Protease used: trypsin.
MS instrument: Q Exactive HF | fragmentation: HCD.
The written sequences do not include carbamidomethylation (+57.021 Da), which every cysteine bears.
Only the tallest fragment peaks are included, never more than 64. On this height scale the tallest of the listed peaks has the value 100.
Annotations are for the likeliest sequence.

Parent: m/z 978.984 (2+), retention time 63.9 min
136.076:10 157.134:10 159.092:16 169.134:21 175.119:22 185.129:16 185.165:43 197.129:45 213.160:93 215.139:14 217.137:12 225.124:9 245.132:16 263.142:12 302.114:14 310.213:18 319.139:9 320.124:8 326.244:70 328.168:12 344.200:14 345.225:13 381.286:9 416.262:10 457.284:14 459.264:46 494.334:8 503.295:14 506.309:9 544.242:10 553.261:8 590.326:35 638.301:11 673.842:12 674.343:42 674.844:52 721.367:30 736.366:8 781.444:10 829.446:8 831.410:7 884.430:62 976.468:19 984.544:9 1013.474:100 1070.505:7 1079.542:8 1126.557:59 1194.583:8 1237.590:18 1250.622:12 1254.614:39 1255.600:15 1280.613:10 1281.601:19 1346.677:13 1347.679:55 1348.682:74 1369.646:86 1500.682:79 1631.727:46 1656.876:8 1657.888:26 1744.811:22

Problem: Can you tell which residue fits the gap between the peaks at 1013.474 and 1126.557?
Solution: The spacing comes out at 113.083. That corresponds to leucine or isoleucine (L/I), residue mass 113.084.

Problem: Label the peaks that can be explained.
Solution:
y1: 175.119
y3: 345.225
y4: 416.262
y5: 503.295
y6: 590.326
y7: 721.367
y8: 884.430
y9: 1013.474
y10: 1126.557
y11: 1254.614
y12: 1369.646
y13: 1500.682
y14: 1631.727
y15: 1744.811
b2: 213.160
b3: 326.244
b4: 457.284
b7: 831.410
y11-NH3: 1237.590
a2: 185.165
internal LM-CO: 217.137
internal LM: 245.132
internal VLM: 344.200
immonium Y: 136.076

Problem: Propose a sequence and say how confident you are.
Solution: LVLMMDQLEYMSSAGLR (0.99)

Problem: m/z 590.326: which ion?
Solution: m/z 590.326: y6, the last 6 residues (SSAGLR), charge 1+.

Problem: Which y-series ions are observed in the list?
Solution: y1, y3, y4, y5, y6, y7, y8, y9, y10, y11, y12, y13, y14 and y15.

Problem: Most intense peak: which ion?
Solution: The peak at m/z 1013.474 is the ion y9, which here means the last 9 residues (EYMSSAGLR), charge 1+.

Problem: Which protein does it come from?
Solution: Anti-sigma factor antagonist (slr1859, P73609), residues 45 to 61.